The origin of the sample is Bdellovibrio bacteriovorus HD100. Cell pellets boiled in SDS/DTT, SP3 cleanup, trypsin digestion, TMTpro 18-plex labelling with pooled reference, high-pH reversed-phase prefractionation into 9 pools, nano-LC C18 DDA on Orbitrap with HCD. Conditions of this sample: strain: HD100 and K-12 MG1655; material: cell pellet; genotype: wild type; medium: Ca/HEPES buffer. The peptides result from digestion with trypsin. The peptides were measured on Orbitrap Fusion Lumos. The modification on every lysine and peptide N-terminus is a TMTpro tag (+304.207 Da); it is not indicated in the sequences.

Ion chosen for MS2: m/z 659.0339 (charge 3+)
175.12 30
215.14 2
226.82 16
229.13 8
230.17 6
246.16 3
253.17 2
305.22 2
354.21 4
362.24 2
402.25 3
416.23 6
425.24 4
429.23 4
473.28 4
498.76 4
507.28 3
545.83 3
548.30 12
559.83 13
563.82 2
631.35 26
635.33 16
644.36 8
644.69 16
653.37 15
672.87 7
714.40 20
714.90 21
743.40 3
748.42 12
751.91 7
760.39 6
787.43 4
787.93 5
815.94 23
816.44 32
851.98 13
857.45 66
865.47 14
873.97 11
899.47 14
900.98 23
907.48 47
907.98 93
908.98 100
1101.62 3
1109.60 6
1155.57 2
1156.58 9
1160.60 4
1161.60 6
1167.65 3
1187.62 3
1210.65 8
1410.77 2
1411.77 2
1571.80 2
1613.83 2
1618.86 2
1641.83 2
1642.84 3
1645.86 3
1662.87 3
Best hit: GGESLTLRPEGTAGVAR, secure
Explained intensity: 49%
Backbone bonds with an ion: 14 of 16
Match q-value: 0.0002
Source protein: Histidine--tRNA ligase (hisS, P60913)
Location: 74-90
Stretches of unproven order: G2-E3, G11-T12
Explained peaks: 175.12 is y1, 246.16 is y2, 402.25 is y4, 473.28 is y5, 631.35 is y7, 760.39 is y8, 857.45 is y9, 429.23 is y9^2, 507.28 is y10^2, 563.82 is y11^2, 714.40 is y14^2, 362.24 is b1, 548.30 is b3, 635.33 is b4, 748.42 is b5, 559.83 is b8^2, 672.87 is b10^2, 751.91 is b12^2, 787.43 is b13^2, 815.94 is b14^2, 865.47 is b15^2, 229.13 is y2-NH3, 498.76 is y10-NH3^2, 1109.60 is y11-NH3, 1210.65 is y12-NH3, 1410.77 is y14-NH3, 1101.62 is b8-NH3, 743.40 is b12-NH3^2, 653.37 is p-NH3^3, 215.14 is int LT, 305.22 is cleaved tag, 714.90 is y14^2 M+1, 787.93 is b13^2 M+1, 816.44 is b14^2 M+1, 1411.77 is y14-NH3 M+1